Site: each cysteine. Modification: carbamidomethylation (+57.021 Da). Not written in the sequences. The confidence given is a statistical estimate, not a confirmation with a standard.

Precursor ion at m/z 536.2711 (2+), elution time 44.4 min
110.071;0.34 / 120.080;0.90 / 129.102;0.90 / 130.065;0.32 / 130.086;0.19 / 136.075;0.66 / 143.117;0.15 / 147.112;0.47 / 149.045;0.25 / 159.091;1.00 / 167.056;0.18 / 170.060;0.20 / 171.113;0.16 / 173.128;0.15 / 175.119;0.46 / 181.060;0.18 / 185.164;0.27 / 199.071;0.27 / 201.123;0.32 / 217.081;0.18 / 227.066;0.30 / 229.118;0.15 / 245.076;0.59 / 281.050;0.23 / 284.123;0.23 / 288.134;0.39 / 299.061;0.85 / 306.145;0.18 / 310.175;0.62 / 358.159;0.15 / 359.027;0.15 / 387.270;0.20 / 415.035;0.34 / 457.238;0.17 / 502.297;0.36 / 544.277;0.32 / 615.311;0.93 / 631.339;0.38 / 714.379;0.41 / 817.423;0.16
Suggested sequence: EDLVASFYK, 0.99
Chemical formula: C50H74N10O16
Mass error: -0.7 ppm
Cleavages seen: 6 of 8
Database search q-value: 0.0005
Neutral mass: 1070.528 Da
Peptide ends: one end was not made by the enzyme
Ions assigned: immonium F = 120.080 | y1-H2O = 129.102 | y1-NH3 = 130.086 | immonium Y = 136.075 | int(VA-CO) = 143.117 | y1 = 147.112 | int(VA) = 171.113 | int(DL-CO) = 201.123 | a2 = 217.081 | b2-H2O = 227.066 | int(DL) = 229.118 | b2 = 245.076 | int(ASF-H2O) = 288.134 | int(ASF) = 306.145 | y2 = 310.175 | b3 = 358.159 | y4 = 544.277 | y5 = 615.311 | y6 = 714.379

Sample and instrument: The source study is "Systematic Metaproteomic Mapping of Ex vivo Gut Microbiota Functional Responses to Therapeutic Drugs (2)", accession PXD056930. Protein digestion was performed with trypsin. Acquisition details: instrument Orbitrap Exploris 480, fragmentation HCD.